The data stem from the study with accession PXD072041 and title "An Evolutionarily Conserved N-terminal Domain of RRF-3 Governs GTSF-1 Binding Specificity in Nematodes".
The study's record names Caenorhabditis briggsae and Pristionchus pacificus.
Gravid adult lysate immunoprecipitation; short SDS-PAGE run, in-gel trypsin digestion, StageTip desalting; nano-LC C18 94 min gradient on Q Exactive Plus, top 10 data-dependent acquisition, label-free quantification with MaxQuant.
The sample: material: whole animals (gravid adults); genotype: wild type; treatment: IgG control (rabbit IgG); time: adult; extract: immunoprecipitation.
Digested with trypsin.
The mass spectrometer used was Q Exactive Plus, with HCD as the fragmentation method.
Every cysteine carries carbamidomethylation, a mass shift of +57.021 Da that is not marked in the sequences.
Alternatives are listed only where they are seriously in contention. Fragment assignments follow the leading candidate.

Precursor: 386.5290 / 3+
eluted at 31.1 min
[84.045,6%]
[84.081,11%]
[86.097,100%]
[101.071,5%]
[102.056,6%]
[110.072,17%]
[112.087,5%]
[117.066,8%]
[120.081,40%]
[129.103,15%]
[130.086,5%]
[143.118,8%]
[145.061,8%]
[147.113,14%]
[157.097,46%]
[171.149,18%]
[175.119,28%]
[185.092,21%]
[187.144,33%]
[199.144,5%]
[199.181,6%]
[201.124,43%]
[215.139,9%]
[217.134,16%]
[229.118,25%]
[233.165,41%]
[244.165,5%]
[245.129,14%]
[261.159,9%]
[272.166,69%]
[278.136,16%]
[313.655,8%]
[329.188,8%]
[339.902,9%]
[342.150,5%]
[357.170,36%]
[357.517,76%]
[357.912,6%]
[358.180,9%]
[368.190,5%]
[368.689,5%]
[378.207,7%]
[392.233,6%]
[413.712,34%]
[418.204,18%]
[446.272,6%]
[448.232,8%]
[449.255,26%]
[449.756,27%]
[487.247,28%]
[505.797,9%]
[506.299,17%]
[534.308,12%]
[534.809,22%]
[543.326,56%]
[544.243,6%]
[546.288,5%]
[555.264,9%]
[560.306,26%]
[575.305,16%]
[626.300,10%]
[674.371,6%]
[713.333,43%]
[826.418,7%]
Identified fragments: {"175.12": "y1", "418.20": "y3", "555.26": "y4", "278.14": "y4++", "626.30": "y5", "313.66": "y5++", "713.33": "y6", "357.17": "y6++", "826.42": "y7", "413.71": "y7++", "487.25": "y8++", "357.52": "y9+++", "185.09": "b2", "157.10": "a2", "84.05": "Imm-E-H2O", "86.10": "Imm-L/I", "102.06": "Imm-E", "110.07": "Imm-H", "112.09": "Imm-R-NH3", "120.08": "Imm-F"}
Putative IDs:
1. SPFISAHNER 0.99
Molecular formula: C50H76N16O16
Intensity explained: 45%
Cleavages seen: 8 of 9
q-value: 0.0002
Taxon: Pristionchus pacificus
Measured neutral mass: 1156.565 Da
Residues the ladder does not order: N8-E9